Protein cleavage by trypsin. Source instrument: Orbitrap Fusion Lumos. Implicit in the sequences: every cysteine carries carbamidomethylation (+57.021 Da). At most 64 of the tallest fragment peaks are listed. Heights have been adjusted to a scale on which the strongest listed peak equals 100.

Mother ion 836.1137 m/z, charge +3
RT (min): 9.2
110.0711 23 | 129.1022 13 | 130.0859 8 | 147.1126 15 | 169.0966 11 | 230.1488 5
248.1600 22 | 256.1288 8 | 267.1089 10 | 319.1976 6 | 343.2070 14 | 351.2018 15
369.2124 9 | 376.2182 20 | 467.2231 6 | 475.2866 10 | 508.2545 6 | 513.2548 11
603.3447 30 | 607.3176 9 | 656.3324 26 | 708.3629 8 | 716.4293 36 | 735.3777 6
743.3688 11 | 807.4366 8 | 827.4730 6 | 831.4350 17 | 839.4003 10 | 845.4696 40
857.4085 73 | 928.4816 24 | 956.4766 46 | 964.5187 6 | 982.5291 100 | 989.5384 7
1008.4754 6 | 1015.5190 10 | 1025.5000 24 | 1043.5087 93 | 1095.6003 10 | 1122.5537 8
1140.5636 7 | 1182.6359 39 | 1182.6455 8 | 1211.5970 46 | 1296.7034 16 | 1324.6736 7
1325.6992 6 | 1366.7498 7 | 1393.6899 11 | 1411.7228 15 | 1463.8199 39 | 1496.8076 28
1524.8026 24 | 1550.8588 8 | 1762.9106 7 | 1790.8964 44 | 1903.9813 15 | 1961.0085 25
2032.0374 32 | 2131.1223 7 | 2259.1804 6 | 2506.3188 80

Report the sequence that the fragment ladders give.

The precursor ion (m/z 836.1137, charge 3+) has a neutral mass of 2505.319 Da.

y series from the C-terminal end, starting value H2O + H+ (19.018):
y1 147.1126: +128.0948 = K
y2 248.1600: +101.0474 = T
y3 319.1976: +71.0376 = A
y4 376.2182: +57.0206 = G
y5 475.2866: +99.0684 = V
y ion 603.3447: +128.0581 = a gap that could be Q, or A + G
y ion 716.4293: +113.0846 = L/I
y ion 845.4696: +129.0403 = E
y ion 982.5291: +137.0595 = H
y ion 1182.6455: +200.1164 = a gap that could be L/I + S, or T + V
y ion 1463.8199: +281.1744 = an open gap
y ion 1550.8588: +87.0389 = S
Delta mass, final y ion to intact peptide (MH+): 955.47 = an open gap

b ladder from the N-terminus, baseline proton = 1.007:
b ion 343.2070: +342.1997 = a gap that could be R + W
b ion 656.3324: +313.1254 = an open gap
b ion 743.3688: +87.0364 = S
b ion 857.4085: +114.0397 = N
b ion 956.4766: +99.0681 = V
b ion 1043.5087: +87.0321 = S
b ion 1140.5636: +97.0549 = P
b ion 1211.5970: +71.0334 = A
b ion 1324.6736: +113.0766 = L/I
b ion 1411.7228: +87.0492 = S
b ion 1524.8026: +113.0798 = L/I
b ion 1790.8964: +266.0938 = a gap that could be E + H
b ion 1903.9813: +113.0849 = L/I
b ion 1961.0085: +57.0272 = G
b ion 2032.0374: +71.0289 = A
b ion 2131.1223: +99.0849 = V
b ion 2259.1804: +128.0581 = a gap that could be Q, or A + G
From the last b ion up to MH+ less water: 229.14 = a gap that could be K + T

Combined: <gap 342.1997><gap 313.1254>SNVSPALSLHELGAVGATK. These steps give only the mass of each gap. L is written for L/I.

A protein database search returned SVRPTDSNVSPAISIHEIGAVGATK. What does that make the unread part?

342.1997 = SVR (calculated 342.202)
313.1254 = PTD (calculated 313.127)
The peptide's calculated mass is 2505.319 Da.

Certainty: 0.99
Peak labels: 110.0711 imm. H, 129.1022 y1-H2O, 130.0859 y1-NH3, 147.1126 y1, 169.0966 b2-H2O, 230.1488 y2-H2O, 248.1600 y2, 256.1288 internal SPA, 267.1089 internal HE, 319.1976 y3, 343.2070 b3, 369.2124 internal SPAI, 376.2182 y4, 467.2231 internal SIHE, 475.2866 y5, 513.2548 b10-H2O²⁺, 603.3447 y7, 656.3324 b6, 716.4293 y8, 743.3688 b7, 831.4350 b16²⁺, 839.4003 b8-H2O, 845.4696 y9, 857.4085 b8, 928.4816 a9, 956.4766 b9, 964.5187 y10-H2O, 982.5291 y10, 1015.5190 a10, 1025.5000 b10-H2O, 1043.5087 b10, 1122.5537 b11-H2O, 1140.5636 b11, 1182.6455 y12, 1211.5970 b12, 1324.6736 b13, 1393.6899 b14-H2O, 1411.7228 b14, 1463.8199 y15, 1496.8076 a15, 1524.8026 b15, 1550.8588 y16, 1762.9106 a17, 1790.8964 b17, 1903.9813 b18, 1961.0085 b19, 2032.0374 b20, 2131.1223 b21, 2259.1804 b23, 2506.3188 p